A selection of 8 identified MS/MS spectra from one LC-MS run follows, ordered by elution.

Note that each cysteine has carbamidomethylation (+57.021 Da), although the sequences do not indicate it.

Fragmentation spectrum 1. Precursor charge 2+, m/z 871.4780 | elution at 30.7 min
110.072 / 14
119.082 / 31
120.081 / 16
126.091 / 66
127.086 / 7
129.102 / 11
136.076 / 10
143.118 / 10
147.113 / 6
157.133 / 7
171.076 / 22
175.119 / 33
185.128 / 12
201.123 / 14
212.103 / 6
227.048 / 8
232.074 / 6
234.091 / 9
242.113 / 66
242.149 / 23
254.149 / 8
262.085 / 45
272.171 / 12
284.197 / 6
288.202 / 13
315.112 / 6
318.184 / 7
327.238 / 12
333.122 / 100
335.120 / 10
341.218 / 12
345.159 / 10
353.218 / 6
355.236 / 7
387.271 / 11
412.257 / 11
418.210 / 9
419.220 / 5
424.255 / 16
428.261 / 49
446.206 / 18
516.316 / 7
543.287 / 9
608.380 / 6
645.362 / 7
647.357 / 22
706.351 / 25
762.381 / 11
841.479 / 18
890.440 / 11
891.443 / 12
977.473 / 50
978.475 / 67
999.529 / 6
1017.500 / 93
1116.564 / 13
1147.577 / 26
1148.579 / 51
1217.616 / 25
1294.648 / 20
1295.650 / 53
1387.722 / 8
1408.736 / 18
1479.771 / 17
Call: LAGLK[Acetyl]TVPVDYDGVPR
Probability: 0.99
Fragment matches: y1 +R 175.119 | y2 +P 272.171 | y4 +GV 428.261 | y5 +D 543.287 | y6 +Y 706.351 | y9 +PVD 1017.500 | y10 +V 1116.564 | y11 +T 1217.616 | y12 +K[Acetyl] 1387.722 | b2 +LA 185.128 | b3 +G 242.149 | b4 +L 355.236 | b6-H2O 608.380 | a2 157.133 | a4 327.238 | internal GVP 254.149 | internal GLK[Acetyl] 341.218 | internal AGLK[Acetyl] 412.257 | immonium K(ac)-NH3 126.091 | immonium Y 136.076 | immonium K(ac) 143.118

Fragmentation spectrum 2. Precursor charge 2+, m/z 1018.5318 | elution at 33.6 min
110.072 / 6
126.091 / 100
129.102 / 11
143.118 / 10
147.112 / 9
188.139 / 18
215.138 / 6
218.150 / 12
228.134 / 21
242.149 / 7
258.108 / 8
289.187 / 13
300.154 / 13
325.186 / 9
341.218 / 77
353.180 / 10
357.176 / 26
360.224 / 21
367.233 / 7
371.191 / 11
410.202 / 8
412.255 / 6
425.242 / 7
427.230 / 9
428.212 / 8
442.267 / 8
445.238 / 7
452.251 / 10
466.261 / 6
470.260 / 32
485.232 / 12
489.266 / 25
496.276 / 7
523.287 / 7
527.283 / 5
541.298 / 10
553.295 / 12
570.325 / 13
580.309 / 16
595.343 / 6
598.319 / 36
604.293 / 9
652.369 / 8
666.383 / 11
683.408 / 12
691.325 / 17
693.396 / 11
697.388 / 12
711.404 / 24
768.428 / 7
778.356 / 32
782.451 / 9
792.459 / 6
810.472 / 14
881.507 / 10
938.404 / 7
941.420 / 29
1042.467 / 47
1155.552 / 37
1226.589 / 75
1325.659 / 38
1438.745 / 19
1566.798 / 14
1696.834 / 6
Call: LGK[Acetyl]EGALVALTYSSDEAAAK
Probability: 0.99
Fragment matches: y1 +K 147.112 | y2 +A 218.150 | y3 +A 289.187 | y4 +A 360.224 | y5 +E 489.266 | y6 +D 604.293 | y7 +S 691.325 | y8 +S 778.356 | y9 +Y 941.420 | y10 +T 1042.467 | y11 +L 1155.552 | y12 +A 1226.589 | y13 +V 1325.659 | y14 +L 1438.745 | y16 +GA 1566.798 | b3 +LGK[Acetyl] 341.218 | b4 +E 470.260 | b5 +G 527.283 | b6 +A 598.319 | b7 +L 711.404 | b8 +V 810.472 | b9 +A 881.507 | y1-H2O 129.102 | b4-H2O 452.251 | b6-H2O 580.309 | b7-H2O 693.396 | b8-H2O 792.459 | a2 143.118 | a4 442.267 | a6 570.325 | a7 683.408 | internal LT 215.138 | internal GK[Acetyl] 228.134 | internal GAL 242.149 | internal EGA 258.108 | internal K[Acetyl]E 300.154 | internal GK[Acetyl]E 357.176 | internal EGAL 371.191 | internal K[Acetyl]EGA 428.212 | immonium K(ac)-NH3 126.091

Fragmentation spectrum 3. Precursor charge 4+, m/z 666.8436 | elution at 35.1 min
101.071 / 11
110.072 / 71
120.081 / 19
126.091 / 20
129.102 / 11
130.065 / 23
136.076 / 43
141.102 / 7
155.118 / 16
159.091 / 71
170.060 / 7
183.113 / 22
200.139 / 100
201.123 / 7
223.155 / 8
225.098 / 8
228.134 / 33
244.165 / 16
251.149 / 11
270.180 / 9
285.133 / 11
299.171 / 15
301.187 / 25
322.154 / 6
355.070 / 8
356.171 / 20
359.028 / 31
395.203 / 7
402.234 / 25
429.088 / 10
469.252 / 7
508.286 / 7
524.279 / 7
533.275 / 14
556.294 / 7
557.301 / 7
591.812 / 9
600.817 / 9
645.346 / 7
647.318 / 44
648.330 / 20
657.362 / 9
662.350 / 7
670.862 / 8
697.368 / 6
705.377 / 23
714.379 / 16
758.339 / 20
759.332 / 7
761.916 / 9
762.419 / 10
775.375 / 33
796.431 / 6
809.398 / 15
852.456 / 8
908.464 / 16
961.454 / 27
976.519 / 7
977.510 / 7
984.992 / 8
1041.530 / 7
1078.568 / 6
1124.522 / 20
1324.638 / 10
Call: NLAFHLSGHILHSIYWQNMTGPK
Probability: 0.99
Fragment matches: y2 +PK 244.165 | y3 +G 301.187 | y4 +T 402.234 | y5 +M 533.275 | y6 +N 647.318 | y7 +Q 775.375 | y8 +W 961.454 | y9 +Y 1124.522 | y11 +SI 1324.638 | y17^2 984.992 | y18^2 +L 1041.530 | b2 +NL 228.134 | b3 +A 299.171 | b12^2 670.862 | b13^2 +S 714.379 | b15^2 +IY 852.456 | y1-H2O 129.102 | b13-H2O^2 705.377 | b14-H2O^2 761.916 | a2 200.139 | internal LS-H2O 183.113 | internal LS 201.123 | internal HL-CO 223.155 | internal HS 225.098 | internal HL 251.149 | internal FH 285.133 | internal AFH 356.171 | internal HLSG 395.203 | internal LAFH 469.252 | immonium Q 101.071 | immonium H 110.072 | immonium F 120.081 | immonium Y 136.076 | immonium W 159.091 | b14-H2O^2 isotope 762.419

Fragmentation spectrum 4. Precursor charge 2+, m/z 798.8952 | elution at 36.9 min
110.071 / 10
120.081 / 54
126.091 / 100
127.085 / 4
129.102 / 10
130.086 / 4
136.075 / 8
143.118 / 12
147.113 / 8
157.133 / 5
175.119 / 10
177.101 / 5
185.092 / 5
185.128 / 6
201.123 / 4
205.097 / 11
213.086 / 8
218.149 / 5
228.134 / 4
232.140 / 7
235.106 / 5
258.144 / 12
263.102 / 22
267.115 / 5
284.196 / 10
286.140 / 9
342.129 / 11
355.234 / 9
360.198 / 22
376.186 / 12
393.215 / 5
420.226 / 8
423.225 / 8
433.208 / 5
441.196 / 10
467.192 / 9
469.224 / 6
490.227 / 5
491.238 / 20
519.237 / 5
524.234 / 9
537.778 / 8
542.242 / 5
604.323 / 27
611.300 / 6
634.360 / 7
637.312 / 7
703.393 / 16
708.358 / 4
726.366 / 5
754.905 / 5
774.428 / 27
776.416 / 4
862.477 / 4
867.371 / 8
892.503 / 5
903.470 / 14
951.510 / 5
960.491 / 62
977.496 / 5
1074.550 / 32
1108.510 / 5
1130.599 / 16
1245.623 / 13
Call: FGFDK[Acetyl]GEAVLMGAGR
Probability: 0.99
Fragment matches: y1 +R 175.119 | y2 +G 232.140 | y4 +GA 360.198 | y5 +M 491.238 | y6 +L 604.323 | y7 +V 703.393 | y8 +A 774.428 | y9 +E 903.470 | y10 +G 960.491 | y11 +K[Acetyl] 1130.599 | y12 +D 1245.623 | b2 +FG 205.097 | b4 +FD 467.192 | a2 177.101 | internal K[Acetyl]G 228.134 | internal FD-CO 235.106 | internal DK[Acetyl]-CO 258.144 | internal FD 263.102 | internal AVL 284.196 | internal DK[Acetyl] 286.140 | internal FDK[Acetyl] 433.208 | internal GFDK[Acetyl] 490.227 | immonium F 120.081 | immonium K(ac)-NH3 126.091 | immonium K(ac) 143.118

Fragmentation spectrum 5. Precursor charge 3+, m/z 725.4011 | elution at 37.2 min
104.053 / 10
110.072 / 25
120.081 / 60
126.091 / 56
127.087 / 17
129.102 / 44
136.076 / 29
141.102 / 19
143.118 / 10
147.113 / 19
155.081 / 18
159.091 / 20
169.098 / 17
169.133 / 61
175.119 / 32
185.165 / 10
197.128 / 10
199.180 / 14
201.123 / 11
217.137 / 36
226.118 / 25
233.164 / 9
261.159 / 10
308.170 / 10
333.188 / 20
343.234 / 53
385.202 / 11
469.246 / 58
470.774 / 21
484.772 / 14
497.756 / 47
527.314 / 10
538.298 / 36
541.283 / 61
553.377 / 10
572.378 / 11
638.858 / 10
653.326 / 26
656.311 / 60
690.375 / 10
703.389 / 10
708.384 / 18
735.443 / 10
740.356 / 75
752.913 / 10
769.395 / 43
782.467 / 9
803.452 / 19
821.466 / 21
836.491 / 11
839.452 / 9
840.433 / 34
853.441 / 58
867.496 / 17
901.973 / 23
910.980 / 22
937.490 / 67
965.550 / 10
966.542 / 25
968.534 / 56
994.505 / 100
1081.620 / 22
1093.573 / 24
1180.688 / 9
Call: LWK[Acetyl]HTLFLVGPALDAHGTR
Probability: 0.99
Fragment matches: y1 +R 175.119 | y3 +GT 333.188 | y5 +AH 541.283 | y6 +D 656.311 | y7 +L 769.395 | y7^2 385.202 | y8 +A 840.433 | y9 +P 937.490 | y9^2 469.246 | y10 +G 994.505 | y10^2 497.756 | y11 +V 1093.573 | b5 708.384 | b6 +L 821.466 | b7 +F 968.534 | b7^2 484.772 | b8 +L 1081.620 | b9 +V 1180.688 | b5-H2O 690.375 | b6-H2O 803.452 | internal GP-CO 127.087 | internal PA-CO 141.102 | internal GP 155.081 | internal PA 169.098 | internal GPA 226.118 | internal LF-CO 233.164 | internal LF 261.159 | internal K[Acetyl]H 308.170 | immonium H 110.072 | immonium F 120.081 | immonium K(ac)-NH3 126.091 | immonium K(ac) 143.118 | immonium W 159.091

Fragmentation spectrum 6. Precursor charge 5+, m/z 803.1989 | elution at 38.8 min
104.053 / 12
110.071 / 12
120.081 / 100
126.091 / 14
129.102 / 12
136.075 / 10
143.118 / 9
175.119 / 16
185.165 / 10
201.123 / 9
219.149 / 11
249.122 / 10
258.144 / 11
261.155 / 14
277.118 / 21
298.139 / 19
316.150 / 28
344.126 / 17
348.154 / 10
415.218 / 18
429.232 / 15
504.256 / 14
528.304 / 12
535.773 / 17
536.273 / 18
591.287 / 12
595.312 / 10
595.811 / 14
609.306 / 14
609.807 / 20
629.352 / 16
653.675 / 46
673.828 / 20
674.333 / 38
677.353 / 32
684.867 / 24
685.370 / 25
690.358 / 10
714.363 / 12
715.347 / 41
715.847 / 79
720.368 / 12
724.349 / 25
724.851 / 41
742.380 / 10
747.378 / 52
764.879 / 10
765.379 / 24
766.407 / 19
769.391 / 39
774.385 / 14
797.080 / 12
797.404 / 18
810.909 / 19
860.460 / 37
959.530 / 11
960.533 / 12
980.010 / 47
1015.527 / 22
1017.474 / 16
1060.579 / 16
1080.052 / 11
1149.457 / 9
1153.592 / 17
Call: VSEVLTDSADLGDFSAVFEAPAK[Acetyl]HDGPPTHLHFHVAR
Probability: 0.90
Fragment matches: y1 +R 175.119 | y6 766.407 | y12^2 684.867 | y13^2 +D 742.380 | y14^2 +H 810.909 | y17^2 +PAK[Acetyl] 980.010 | y17^3 653.675 | y18^2 +A 1015.527 | y18^3 677.353 | y19^2 +E 1080.052 | y19^3 720.368 | y20^2 +F 1153.592 | y20^3 769.391 | b3 +VSE 316.150 | b4 +V 415.218 | b5 +L 528.304 | b6 +T 629.352 | b10 1017.474 | b3-H2O 298.139 | internal SAV 258.144 | internal FEA 348.154 | internal SEVL 429.232 | internal PAK[Acetyl]HD 591.287 | immonium H 110.071 | immonium F 120.081 | immonium K(ac)-NH3 126.091 | immonium K(ac) 143.118 | y12^2 isotope 685.370

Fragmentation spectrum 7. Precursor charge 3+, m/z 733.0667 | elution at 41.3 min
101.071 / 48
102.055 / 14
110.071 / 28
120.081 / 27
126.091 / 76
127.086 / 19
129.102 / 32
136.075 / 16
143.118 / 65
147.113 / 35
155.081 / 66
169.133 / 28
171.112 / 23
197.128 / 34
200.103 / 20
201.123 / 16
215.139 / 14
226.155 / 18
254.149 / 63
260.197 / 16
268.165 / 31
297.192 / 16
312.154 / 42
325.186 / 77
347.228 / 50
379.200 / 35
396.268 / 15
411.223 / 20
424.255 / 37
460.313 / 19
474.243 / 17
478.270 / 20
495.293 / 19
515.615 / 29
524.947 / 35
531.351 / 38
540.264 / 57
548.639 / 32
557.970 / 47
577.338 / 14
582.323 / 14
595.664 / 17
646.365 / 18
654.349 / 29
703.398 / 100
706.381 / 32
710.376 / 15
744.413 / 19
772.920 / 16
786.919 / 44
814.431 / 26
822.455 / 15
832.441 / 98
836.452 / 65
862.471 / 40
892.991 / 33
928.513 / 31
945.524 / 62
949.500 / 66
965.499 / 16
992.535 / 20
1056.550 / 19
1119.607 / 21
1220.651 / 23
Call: GIPVDVEPK[Acetyl]TGLSGVEVVMTK
Probability: 0.99
Fragment matches: y1 +K 147.113 | y3 +MT 379.200 | y4 +V 478.270 | y5 +V 577.338 | y6 +E 706.381 | y8 +GV 862.471 | y9 +S 949.500 | y11 +GL 1119.607 | y12 +T 1220.651 | y14^2 +PK[Acetyl] 744.413 | b2 +GI 171.112 | b3 +P 268.165 | b7 710.376 | y1-H2O 129.102 | a2 143.118 | internal PVD 312.154 | internal PVDV 411.223 | internal PVDVE 540.264 | immonium E 102.055 | immonium K(ac)-NH3 126.091

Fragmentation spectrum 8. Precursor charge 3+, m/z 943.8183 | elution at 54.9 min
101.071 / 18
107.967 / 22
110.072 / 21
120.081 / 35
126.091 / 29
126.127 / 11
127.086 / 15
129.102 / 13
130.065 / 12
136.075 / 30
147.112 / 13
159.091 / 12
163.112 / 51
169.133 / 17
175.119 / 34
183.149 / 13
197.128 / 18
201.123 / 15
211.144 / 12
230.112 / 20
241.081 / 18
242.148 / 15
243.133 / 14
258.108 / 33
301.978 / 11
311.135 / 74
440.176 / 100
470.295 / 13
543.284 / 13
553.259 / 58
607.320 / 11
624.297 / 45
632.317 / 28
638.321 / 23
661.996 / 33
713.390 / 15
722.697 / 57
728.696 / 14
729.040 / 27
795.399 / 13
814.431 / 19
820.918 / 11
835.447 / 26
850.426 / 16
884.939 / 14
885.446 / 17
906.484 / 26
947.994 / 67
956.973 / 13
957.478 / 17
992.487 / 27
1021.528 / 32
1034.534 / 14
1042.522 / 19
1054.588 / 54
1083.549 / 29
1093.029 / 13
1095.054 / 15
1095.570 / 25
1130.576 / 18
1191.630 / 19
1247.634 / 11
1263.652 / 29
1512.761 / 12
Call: QAQELAFFPVWSYAHPK[Acetyl]AVELAER
Probability: 0.90
Fragment matches: y1 +R 175.119 | y9 1054.588 | y10 +H 1191.630 | y12^2 +YA 713.390 | y13 +S 1512.761 | y16^2 +PVW 947.994 | y17^2 +F 1021.528 | y18^2 +F 1095.054 | y19^2 +A 1130.576 | b22^2 1263.652 | b3-NH3 311.135 | b4-NH3 440.176 | b5-NH3 553.259 | b6-NH3 624.297 | a1 101.071 | internal PV-CO 169.133 | internal PV 197.128 | internal QE-CO 230.112 | internal K[Acetyl]A 242.148 | internal EL 243.133 | internal QE 258.108 | immonium H 110.072 | immonium F 120.081 | immonium K(ac)-NH3 126.091 | immonium Y 136.075 | immonium W 159.091

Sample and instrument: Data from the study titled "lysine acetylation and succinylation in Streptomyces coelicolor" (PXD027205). The biological source of the sample is Streptomyces coelicolor. The study maps lysine acetylation and succinylation in Streptomyces coelicolor and tests how deleting the sirtuin-type deacylases CobB1 and CobB2 changes them. Wild type was profiled for the acetylome, and wild type, ∆SccobB1 and ∆SccobB2 were quantified in three biological replicates after antibody enrichment of acetylated or succinylated peptides. Sample conditions: strain: M145; material: mycelium cells; medium: TSB with 50 mM glucose; time: log phase, 2 days. The enzyme used for digestion was trypsin. Mass spectrometer: Q Exactive HF-X. Fragmentation method: HCD.